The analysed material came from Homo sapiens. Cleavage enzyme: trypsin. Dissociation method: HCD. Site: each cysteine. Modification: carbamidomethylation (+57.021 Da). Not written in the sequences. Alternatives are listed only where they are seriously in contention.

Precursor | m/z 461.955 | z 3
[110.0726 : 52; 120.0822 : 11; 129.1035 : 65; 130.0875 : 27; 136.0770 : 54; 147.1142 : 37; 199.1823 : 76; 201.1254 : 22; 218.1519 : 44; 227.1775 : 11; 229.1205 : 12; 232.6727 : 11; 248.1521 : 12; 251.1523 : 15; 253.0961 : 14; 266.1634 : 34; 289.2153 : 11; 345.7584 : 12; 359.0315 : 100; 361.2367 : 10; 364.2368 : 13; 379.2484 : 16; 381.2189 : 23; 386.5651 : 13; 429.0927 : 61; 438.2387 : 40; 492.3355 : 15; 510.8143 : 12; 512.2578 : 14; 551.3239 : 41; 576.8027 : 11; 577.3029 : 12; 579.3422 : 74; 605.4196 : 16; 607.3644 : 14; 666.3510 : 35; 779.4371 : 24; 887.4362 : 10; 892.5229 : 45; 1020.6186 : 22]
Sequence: LIHKIIDLGYAK (prob. 80%) or IIHKIIDLGYAK (prob. 20%)
Observed mass: 1382.843 Da
Assigned peaks (top candidate):
[110.0726 : 52 = immonium H; 120.0822 : 11 = none; 129.1035 : 65 = y1-H2O; 130.0875 : 27 = y1-NH3; 136.0770 : 54 = immonium Y; 147.1142 : 37 = y1; 199.1823 : 76 = a2; 201.1254 : 22 = y2-NH3; 218.1519 : 44 = y2; 227.1775 : 11 = b2; 229.1205 : 12 = internal-ID; 232.6727 : 11 = none; 248.1521 : 12 = none; 251.1523 : 15 = internal-IH; 253.0961 : 14 = none; 266.1634 : 34 = internal-HK; 289.2153 : 11 = none; 345.7584 : 12 = none; 359.0315 : 100 = none; 361.2367 : 10 = none; 364.2368 : 13 = b3; 379.2484 : 16 = internal-IHK; 381.2189 : 23 = y3; 386.5651 : 13 = y10(3+); 429.0927 : 61 = none; 438.2387 : 40 = y4; 492.3355 : 15 = b4; 510.8143 : 12 = y9(2+); 512.2578 : 14 = none; 551.3239 : 41 = y5; 576.8027 : 11 = none; 577.3029 : 12 = none; 579.3422 : 74 = y10(2+); 605.4196 : 16 = b5; 607.3644 : 14 = none; 666.3510 : 35 = y6; 779.4371 : 24 = y7; 887.4362 : 10 = none; 892.5229 : 45 = y8; 1020.6186 : 22 = y9]